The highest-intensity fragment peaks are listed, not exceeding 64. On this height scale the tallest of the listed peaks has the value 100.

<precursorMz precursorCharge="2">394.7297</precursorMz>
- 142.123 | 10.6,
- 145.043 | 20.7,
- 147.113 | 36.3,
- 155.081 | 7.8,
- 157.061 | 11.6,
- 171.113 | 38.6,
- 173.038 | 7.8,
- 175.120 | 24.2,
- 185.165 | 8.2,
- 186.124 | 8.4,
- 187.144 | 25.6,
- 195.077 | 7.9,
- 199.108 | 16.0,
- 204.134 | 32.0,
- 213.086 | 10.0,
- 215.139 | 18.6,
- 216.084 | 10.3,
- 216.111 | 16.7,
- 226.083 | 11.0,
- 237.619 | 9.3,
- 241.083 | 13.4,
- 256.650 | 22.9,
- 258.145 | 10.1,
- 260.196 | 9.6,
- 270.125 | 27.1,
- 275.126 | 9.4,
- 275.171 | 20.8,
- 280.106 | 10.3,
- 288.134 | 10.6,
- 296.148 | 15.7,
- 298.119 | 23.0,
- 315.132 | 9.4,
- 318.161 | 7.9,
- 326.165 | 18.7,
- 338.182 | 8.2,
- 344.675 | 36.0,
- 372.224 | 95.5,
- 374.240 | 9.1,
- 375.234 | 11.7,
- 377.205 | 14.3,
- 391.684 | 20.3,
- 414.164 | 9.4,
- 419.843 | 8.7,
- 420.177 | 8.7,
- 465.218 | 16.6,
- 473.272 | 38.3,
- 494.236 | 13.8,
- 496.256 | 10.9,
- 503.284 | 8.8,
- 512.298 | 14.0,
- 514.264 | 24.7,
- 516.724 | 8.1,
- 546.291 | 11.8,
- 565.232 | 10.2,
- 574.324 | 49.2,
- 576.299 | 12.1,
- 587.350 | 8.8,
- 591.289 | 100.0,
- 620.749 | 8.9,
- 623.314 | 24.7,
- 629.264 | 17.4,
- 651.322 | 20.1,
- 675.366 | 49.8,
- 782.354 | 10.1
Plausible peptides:
- LTAENLK	98%
Modified residues: none | Elemental formula: C34H61N9O12 | Calculated monoisotopic mass: 787.4440 Da | Mass error: +1.1 ppm | Share of listed intensity explained: 18% | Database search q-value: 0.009 | Species: Bos taurus | Observed mass: 787.445 Da | Order not shown by the fragments: none
Identified fragments: 147.113 y1 | 260.196 y2 | 374.240 y3 | 503.284 y4 | 574.324 y5 | 675.366 y6 | 338.182 y6++ | 215.139 b2 | 187.144 a2

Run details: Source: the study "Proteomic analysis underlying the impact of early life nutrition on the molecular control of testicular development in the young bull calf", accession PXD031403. The material is from Bos taurus. Experimental condition: material: testes parenchyma. Proteins were cut into peptides with trypsin. MS/MS on Q Exactive, fragmentation by HCD.